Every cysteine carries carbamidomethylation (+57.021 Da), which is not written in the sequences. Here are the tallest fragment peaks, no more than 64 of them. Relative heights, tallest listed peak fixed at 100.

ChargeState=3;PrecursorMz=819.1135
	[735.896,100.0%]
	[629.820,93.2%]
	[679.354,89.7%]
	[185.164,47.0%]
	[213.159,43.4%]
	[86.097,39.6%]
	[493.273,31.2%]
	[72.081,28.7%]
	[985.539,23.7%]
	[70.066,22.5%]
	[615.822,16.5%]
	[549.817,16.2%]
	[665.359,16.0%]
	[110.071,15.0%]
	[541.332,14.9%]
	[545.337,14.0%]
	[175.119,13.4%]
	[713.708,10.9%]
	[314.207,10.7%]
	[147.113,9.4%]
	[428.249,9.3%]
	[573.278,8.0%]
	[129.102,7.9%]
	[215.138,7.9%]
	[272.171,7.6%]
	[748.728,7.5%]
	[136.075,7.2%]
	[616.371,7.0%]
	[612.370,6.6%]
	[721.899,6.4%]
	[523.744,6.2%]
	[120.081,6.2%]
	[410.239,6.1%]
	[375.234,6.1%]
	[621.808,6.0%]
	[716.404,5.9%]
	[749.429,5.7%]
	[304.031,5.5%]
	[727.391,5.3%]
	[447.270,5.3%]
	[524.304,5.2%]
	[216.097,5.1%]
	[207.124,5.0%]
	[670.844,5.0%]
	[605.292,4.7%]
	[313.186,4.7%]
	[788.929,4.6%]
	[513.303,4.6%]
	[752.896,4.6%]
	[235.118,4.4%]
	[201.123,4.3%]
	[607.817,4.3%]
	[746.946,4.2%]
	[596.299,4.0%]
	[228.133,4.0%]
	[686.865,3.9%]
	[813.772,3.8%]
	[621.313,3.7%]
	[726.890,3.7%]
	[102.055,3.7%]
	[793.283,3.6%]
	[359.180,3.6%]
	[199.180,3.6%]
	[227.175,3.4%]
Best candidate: VLTNLAHMGSPHVLPSGQAGLSLR (confidence 99%)
Molecular formula: C107H179N33O31S | Calculated monoisotopic mass: 2454.3165 Da | Mass error: +0.9 ppm | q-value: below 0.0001 | From protein: Ribose-5-phosphate isomerase (CNAG_01395, J9VJV4) | Position in protein: 202-225 | Organism: Cryptococcus neoformans | Order taken from the database: V1-L2, M8-S10, P11-H12, P15-Q18, G20-L21, S22-L23
Fragment ions:
70.066 imm(P)
72.081 imm(V)
86.097 imm(L/I)
110.071 imm(H)
175.119 y1
185.164 a2
201.123 int(LS)
207.124 int(PH-CO)
213.159 b2
215.138 int(LT)
216.097 int(TN)
228.133 int(NL)
235.118 int(PH)
314.207 b3
375.234 y3
410.239 b4-H2O
428.249 b4
447.270 int(PHVL)
493.273 y10++
524.304 b5-NH3
541.332 b5
545.337 y5
549.817 y11++
612.370 b6
616.371 y6
621.313 b12-NH3++
629.820 b12++
670.844 b13-NH3++
679.354 b13++
716.404 y14++
726.890 b14-H2O++
727.391 b14-H2O++ iso1
735.896 b14++
749.429 b7
985.539 y10

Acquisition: organism=Cryptococcus neoformans VNI. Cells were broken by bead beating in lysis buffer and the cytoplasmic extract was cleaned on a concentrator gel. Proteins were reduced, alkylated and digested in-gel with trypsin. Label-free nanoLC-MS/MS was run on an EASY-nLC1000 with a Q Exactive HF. Proteolysis: trypsin. The measurements were made on Q Exactive HF.